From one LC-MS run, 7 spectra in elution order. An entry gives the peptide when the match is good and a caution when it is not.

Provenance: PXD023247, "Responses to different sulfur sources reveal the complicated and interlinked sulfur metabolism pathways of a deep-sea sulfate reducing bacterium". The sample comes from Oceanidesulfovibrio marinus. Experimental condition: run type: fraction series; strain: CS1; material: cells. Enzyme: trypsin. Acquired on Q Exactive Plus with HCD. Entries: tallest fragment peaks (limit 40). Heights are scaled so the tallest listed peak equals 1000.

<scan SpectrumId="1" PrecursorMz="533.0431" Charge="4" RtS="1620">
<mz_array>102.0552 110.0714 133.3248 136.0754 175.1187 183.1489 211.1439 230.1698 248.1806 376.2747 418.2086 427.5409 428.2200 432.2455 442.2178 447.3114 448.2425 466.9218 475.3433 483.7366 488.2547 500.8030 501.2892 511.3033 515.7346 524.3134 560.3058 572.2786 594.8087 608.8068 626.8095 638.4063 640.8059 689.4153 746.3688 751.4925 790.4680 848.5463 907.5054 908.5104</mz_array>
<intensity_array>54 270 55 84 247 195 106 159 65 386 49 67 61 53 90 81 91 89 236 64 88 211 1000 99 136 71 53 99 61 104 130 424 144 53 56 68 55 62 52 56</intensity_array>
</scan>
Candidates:
1. (tmt)-MAQEGHM(ox)LHPLYVK(tmt) picked at isotope +1	0.99
Calculated mass: 2127.1375 Da
Measured neutral mass: 2128.143 Da (M+1 peak)
Labelled peaks: 102.0552: imm E; 110.0714: imm H; 136.0754: imm Y; 183.1489: internal PL-CO; 211.1439: internal PL; 230.1698: tag ion; 376.2747: y1+; 427.5409: b9+++; 432.2455: b2+; 442.2178: b6++; 475.3433: y2+; 515.7346: b7++; 560.3058: b3+; 572.2786: b8++; 638.4063: y3+; 640.8059: b9++; 746.3688: b5+; 751.4925: y4+; 848.5463: y5+

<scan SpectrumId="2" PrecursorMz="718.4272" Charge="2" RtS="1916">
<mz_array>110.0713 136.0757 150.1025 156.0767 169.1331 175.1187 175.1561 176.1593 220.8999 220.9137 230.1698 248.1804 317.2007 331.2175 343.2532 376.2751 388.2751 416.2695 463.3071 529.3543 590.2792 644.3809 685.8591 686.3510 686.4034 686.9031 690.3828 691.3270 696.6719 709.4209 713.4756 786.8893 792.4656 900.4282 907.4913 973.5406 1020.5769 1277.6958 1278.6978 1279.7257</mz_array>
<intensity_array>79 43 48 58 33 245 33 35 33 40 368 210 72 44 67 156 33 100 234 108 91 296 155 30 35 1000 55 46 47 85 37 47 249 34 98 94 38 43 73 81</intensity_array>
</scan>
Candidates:
1. (tmt)-SVLN(deam)TLDSK(tmt)	0.99
Calculated mass: 1434.8336 Da
Precursor error: +4.4 ppm
Measured neutral mass: 1434.840 Da
Labelled peaks: 230.1698: tag ion; 317.2007: b1+; 376.2751: y1+; 388.2751: a2+; 416.2695: b2+; 463.3071: y2+; 529.3543: b3+; 644.3809: b4+; 709.4209: precursor-H2O++; 792.4656: y5+; 907.4913: y6+; 973.5406: b7+; 1020.5769: y7+

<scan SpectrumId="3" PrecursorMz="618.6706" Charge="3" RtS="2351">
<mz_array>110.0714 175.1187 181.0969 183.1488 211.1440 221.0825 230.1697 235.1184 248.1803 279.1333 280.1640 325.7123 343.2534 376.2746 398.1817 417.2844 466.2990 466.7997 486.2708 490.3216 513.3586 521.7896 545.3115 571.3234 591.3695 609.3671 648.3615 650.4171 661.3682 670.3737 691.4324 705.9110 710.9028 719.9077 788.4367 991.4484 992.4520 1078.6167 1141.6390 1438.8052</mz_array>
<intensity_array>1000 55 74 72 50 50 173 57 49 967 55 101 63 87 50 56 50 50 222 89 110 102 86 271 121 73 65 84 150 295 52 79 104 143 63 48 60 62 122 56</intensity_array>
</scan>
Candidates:
1. (tmt)-DRELLDAVPTVHPY	0.75
2. another sequence or form	0.25
Measured neutral mass: 1852.990 Da
Labelled peaks: 110.0714: imm H; 230.1697: tag ion; 235.1184: internal HP; 279.1333: y2+; 398.1817: y3-H2O+; 486.2708: b6++; 521.7896: b7++; 571.3234: b8++; 661.3682: b10-H2O++; 670.3737: b10++; 710.9028: b11-H2O++; 719.9077: b11++; 788.4367: b12++; 1141.6390: b8+; 1438.8052: b11+

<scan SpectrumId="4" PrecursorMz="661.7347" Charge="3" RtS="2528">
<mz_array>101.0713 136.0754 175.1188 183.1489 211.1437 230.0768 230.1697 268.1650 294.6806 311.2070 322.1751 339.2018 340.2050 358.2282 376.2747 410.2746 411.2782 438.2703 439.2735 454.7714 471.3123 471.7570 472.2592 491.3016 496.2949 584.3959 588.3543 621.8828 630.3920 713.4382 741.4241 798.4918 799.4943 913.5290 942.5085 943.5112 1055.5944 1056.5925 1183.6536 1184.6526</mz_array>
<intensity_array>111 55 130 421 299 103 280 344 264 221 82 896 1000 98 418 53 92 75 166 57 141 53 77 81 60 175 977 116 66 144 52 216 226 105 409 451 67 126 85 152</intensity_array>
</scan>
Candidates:
1. (tmt)-WQELVK(tmt)PEQIVR	0.30
2. another sequence or form	0.70
Measured neutral mass: 1982.182 Da
Labelled peaks: 101.0713: imm Q; 175.1188: y1+; 230.1697: tag ion; 621.8828: b6++; 741.4241: y6+

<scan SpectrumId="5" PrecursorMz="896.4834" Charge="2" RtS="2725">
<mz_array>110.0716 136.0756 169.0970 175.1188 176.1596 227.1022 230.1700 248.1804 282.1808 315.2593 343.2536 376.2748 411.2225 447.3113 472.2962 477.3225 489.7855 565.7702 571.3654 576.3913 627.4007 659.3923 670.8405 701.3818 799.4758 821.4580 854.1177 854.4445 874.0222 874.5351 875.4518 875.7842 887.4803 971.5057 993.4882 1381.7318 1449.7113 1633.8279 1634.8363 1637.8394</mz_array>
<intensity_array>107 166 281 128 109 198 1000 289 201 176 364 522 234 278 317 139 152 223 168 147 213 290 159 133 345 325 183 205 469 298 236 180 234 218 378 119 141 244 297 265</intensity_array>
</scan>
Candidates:
1. (tmt)-IEVIDYETMAK(tmt) + a sodium ion in place of a proton (+21.982 Da) (site open)	0.90
From protein: Pyruvate:ferredoxin oxidoreductase (nifJ, A0ABX6NC80)
Measured neutral mass: 1790.952 Da
Labelled peaks: 136.0756: imm Y; 230.1700: tag ion; 315.2593: a1+; 343.2536: b1+; 376.2748: y1+; 447.3113: y2+; 472.2962: b2+; 571.3654: b3+; 821.4580: b5+; 887.4803: precursor-H2O++; 971.5057: y6+; 1449.7113: y10+

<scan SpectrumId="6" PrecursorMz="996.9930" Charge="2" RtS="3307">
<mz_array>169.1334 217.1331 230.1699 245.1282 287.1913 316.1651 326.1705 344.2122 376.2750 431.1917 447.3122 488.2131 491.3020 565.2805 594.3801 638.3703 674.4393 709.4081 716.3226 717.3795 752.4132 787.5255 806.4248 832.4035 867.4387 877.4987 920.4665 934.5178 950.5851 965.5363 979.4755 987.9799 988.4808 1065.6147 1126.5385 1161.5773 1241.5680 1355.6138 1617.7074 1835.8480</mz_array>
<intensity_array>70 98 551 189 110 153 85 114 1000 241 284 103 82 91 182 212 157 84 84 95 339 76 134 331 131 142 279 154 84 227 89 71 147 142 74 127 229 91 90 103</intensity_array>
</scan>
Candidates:
1. (tmt)-GGPFEDFFN(deam)NFDK(tmt)	0.99
Calculated mass: 1991.9671 Da
Precursor error: +2.2 ppm
From protein: Probable periplasmic serine endoprotease DegP-like (DQK91_11640, A0A6P1ZI47)
Measured neutral mass: 1991.971 Da
Labelled peaks: 217.1331: internal PF-CO; 230.1699: tag ion; 245.1282: internal PF; 287.1913: b1+; 344.2122: b2+; 376.2750: y1+; 431.1917: internal GPFE; 491.3020: y2+; 638.3703: y3+; 717.3795: b5+; 752.4132: y4+; 832.4035: b6+; 867.4387: y5+; 979.4755: b7+; 987.9799: precursor-H2O++; 988.4808: precursor-NH3++; 1126.5385: b8+; 1161.5773: y7+; 1241.5680: b9+; 1355.6138: b10+; 1617.7074: b12+

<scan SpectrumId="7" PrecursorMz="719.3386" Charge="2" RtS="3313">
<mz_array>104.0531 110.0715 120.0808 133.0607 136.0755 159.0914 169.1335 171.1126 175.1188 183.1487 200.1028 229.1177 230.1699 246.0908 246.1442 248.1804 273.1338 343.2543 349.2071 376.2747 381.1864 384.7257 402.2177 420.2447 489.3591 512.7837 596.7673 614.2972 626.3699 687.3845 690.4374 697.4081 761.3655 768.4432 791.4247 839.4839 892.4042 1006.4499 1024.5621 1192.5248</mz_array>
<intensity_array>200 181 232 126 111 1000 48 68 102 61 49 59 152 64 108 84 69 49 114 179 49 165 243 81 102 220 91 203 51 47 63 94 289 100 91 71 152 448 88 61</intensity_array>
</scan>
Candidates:
1. (tmt)-GDPDFMNWLN	0.99
Calculated mass: 1436.6597 Da
Precursor error: +2.0 ppm
From protein: Amino acid ABC transporter substrate-binding protein (DQK91_19230, A0A6P1ZBH2)
Measured neutral mass: 1436.663 Da
Specificity: one end was not made by the enzyme
Labelled peaks: 104.0531: imm M; 120.0808: imm F; 133.0607: y1+; 159.0914: imm W; 229.1177: y2-NH3+; 230.1699: tag ion; 246.0908: internal MN; 246.1442: y2+; 402.2177: b2+; 614.2972: b4+; 761.3655: b5+; 892.4042: b6+; 1006.4499: b7+; 1192.5248: b8+